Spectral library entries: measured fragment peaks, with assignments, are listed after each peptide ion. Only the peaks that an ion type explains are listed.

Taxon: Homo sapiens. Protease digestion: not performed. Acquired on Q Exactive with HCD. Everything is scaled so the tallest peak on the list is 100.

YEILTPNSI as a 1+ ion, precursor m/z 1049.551
86.097 12 L/I immonium
136.076 5 Y immonium
212.103 24 PN internal
215.139 5 LT internal
293.113 16 b2
299.135 12 PNS internal
310.212 4 ILT-18 internal
328.223 5 ILT internal
333.180 4 y3
406.197 21 b3
412.219 14 y4-18
413.201 12 y4-17
430.230 100 y4
519.282 6 b4
531.278 26 y5
602.321 8 b5-18
620.329 11 b5
1031.533 4 p-18
Confidence: confident, 99%

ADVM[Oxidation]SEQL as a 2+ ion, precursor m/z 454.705
72.081 47 V immonium
84.045 25 E-18 immonium
86.097 100 L/I immonium
101.071 18 Q immonium
102.055 14 E immonium
132.102 54 y1
159.076 13 a2
187.071 13 b2
189.087 7 SE-28 internal
217.083 9 SE internal
242.150 7 y2-18
243.133 15 y2-17
286.140 14 b3
433.175 12 b4
Confidence: confident, 98%

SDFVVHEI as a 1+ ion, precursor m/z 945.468
86.097 4 L/I immonium
110.072 22 H immonium
120.081 7 F immonium
237.135 15 VH internal
243.133 5 y2-18
267.109 25 HE internal
350.134 23 b3
366.177 10 VHE internal
380.192 4 y3-18
398.203 100 y3
421.208 6 a4
449.203 34 b4
497.272 24 y4
548.272 15 b5
596.342 4 y5
657.335 14 a6
685.330 33 b6
743.407 9 y6
Confidence: confident, 99%